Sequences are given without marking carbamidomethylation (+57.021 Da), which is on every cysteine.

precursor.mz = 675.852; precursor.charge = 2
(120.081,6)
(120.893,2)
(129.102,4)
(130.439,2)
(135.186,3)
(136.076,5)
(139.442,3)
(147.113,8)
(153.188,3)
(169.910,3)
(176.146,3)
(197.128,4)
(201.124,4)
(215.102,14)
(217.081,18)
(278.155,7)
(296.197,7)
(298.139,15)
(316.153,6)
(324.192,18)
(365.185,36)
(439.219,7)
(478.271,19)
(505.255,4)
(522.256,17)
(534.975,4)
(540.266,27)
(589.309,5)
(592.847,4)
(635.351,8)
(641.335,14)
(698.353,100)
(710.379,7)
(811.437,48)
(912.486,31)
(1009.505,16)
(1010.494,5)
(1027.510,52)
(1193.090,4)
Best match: [Gln->pyro-Glu]-QLVDTLGYLSMK (prob. 99%)
Mods: cyclisation to pyroglutamate on the N-terminus
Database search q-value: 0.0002
Protein: Uncharacterized protein LOC113508965 isoform X1 (LOC113508965, A0A7E5X5S9)
Position in protein: 149-160
Precursor neutral mass: 1349.689 Da
Stretches of unproven order: Q1-V3
Interpreted peaks:
(120.081,6) <none>
(120.893,2) <none>
(129.102,4) <y1-H2O>
(130.439,2) <none>
(135.186,3) <none>
(136.076,5) <imm. Y>
(139.442,3) <none>
(147.113,8) <y1>
(153.188,3) <none>
(169.910,3) <none>
(176.146,3) <none>
(197.128,4) <a2>
(201.124,4) <int. LS>
(215.102,14) <int. VD>
(217.081,18) <int. DT>
(278.155,7) <y2>
(296.197,7) <a3>
(298.139,15) <int. VDT-H2O>
(316.153,6) <int. VDT>
(324.192,18) <b3>
(365.185,36) <y3>
(439.219,7) <b4>
(478.271,19) <y4>
(505.255,4) <y9-H2O 2+>
(522.256,17) <b5-H2O>
(534.975,4) <none>
(540.266,27) <b5>
(589.309,5) <none>
(592.847,4) <none>
(635.351,8) <none>
(641.335,14) <y5>
(698.353,100) <y6>
(710.379,7) <b7>
(811.437,48) <y7>
(912.486,31) <y8>
(1009.505,16) <y9-H2O>
(1010.494,5) <y9-NH3>
(1027.510,52) <y9>
(1193.090,4) <none>

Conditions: The study's record names Spodoptera frugiperda and Trichoplusia ni. Sample details: strain: High Five; material: cells; extract: tryptic peptides, high pH reversed-phase prefractionated; method: MaxQuant Andromeda peak list, HCD FTMS. Protein digestion was performed with trypsin. These are deconvoluted peaks, so an ion of higher charge, the precursor included, can appear at its 1+ m/z.